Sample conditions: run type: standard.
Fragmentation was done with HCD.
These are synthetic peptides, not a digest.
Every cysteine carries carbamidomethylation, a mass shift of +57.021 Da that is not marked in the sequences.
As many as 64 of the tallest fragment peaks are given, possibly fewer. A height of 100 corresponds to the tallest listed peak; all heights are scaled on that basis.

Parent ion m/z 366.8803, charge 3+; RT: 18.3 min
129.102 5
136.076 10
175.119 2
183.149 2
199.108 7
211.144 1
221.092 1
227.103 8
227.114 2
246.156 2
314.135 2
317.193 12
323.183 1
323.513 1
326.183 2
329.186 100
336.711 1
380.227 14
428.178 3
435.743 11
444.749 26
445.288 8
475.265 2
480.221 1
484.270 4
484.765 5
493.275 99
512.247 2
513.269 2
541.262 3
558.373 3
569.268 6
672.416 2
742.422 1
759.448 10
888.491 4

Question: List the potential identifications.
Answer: LPESNLKAAR
Conf.: firm, 99%

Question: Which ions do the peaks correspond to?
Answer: 175.119 [y1] | 246.156 [y2] | 317.193 [y3] | 445.288 [y4] | 558.373 [y5] | 672.416 [y6] | 336.711 [y6^2] | 759.448 [y7] | 380.227 [y7^2] | 888.491 [y8] | 444.749 [y8^2] | 493.275 [y9^2] | 329.186 [y9^3] | 211.144 [b2] | 541.262 [b5] | 742.422 [y7-NH3] | 435.743 [y8-H2O^2] | 484.270 [y9-H2O^2] | 484.765 [y9-NH3^2] | 183.149 [a2] | 513.269 [a5] | 199.108 [int PE-CO] | 227.103 [int PE] | 314.135 [int PES] | 428.178 [int PESN]